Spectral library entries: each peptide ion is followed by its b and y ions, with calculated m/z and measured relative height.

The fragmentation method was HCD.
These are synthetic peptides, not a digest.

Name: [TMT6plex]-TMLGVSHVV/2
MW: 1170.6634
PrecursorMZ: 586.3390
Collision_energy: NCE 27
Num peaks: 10
217.155 4 y2
354.214 4 y3
441.246 3 y4
478.265 100 b7++
527.799 86 b8++
575.342 3 b3
632.364 4 b4
731.432 10 b5
818.464 26 b6
955.523 4 b7

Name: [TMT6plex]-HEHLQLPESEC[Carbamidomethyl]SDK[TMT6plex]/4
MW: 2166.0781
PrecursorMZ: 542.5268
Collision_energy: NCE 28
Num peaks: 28
246.155 1 y2++
289.671 7 y3++
317.169 3 b3++
329.857 1 b6+++
362.208 1 b7+++
367.229 1 b1
369.686 24 y4++
373.711 3 b4++
376.276 45 y1
405.222 2 b8+++
434.233 2 b9+++
437.740 29 b5++
477.247 3 b10+++
491.303 52 y2
494.282 63 b6++
496.272 3 b2
530.591 1 b11+++
542.809 100 b7++
578.335 71 y3
607.330 53 b8++
633.331 6 b3
650.846 21 b9++
715.367 36 b10++
738.365 17 y4
746.415 5 b4
795.383 3 b11++
874.473 7 b5
987.557 19 b6

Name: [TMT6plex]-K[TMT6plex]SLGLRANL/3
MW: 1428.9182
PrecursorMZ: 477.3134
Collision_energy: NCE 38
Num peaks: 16
132.102 10 y1
246.145 6 y2
294.218 22 b1++
337.734 22 b2++
394.276 31 b3++
422.786 100 b4++
473.283 5 y4
479.328 71 b5++
557.379 4 b6++
586.367 5 y5
592.898 8 b7++
643.389 27 y6
649.919 3 b8++
756.473 9 y7
843.505 28 y8
957.650 1 b5